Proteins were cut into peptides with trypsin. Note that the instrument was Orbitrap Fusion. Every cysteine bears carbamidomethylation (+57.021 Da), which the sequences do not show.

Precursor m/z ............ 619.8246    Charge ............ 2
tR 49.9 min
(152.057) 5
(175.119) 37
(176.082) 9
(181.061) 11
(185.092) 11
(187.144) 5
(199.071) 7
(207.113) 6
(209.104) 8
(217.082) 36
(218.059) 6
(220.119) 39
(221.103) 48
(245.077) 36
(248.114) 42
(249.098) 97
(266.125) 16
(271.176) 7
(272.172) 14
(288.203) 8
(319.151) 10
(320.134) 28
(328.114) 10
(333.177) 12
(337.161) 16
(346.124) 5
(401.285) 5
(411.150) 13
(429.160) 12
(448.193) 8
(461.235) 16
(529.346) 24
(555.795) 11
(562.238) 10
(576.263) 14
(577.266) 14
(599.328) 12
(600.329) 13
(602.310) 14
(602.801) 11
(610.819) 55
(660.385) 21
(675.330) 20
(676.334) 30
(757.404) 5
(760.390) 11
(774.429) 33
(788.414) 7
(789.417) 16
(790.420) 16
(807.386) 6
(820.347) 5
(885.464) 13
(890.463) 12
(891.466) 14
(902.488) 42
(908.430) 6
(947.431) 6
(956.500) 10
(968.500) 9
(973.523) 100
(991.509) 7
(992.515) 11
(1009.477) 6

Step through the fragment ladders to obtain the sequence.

Precursor m/z 619.8246, charge 2+, neutral mass 1237.635 Da.

y ions in order from the C-terminus, measured from water plus a proton (19.018):
y1 175.119: +156.101 = R
y2 288.203: +113.084 = L/I
y3 401.285: +113.082 = L/I
y ion 529.346: +128.061 = a mass that would fit Q, or A + G
y ion 660.385: +131.039 = M
y ion 774.429: +114.044 = N
y ion 902.488: +128.059 = Q
y ion 973.523: +71.035 = A
Beyond the last y ion, up to the whole peptide (MH+): 265.12 = a mass that would fit H + Q

b series, read from the N-terminus, beginning at a proton (1.007):
b2 266.125: +265.118 = a mass that would fit H + Q
b3 337.161: +71.036 = A

Partial sequence: [265.118]AQNM[128.061]LLR. L = Leu or Ile.

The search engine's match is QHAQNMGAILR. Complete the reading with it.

265.118: QH, 265.117 by calculation
128.061: GA, 128.059 by calculation
Whole peptide: calculated 1237.635 Da, measured 1237.635.

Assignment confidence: high, 99%
Marked peaks: {"y9": 973.52, "b2-NH3": 249.10, "parent-H2O²⁺": 610.82, "y8": 902.49, "b2-H2O": 248.11, "y1": 175.12, "y7": 774.43, "b3-NH3": 320.13, "y5": 529.35, "y6": 660.39, "b3": 337.16, "b2": 266.13, "y8-NH3": 885.46, "y10²⁺": 555.80, "y9-NH3": 956.50, "b5-NH3": 562.24, "b3-H2O": 319.15, "y2": 288.20, "b4-NH3": 448.19, "internal HA": 209.10, "y2-NH3": 271.18, "y7-NH3": 757.40, "b8-H2O": 820.35, "y3": 401.29}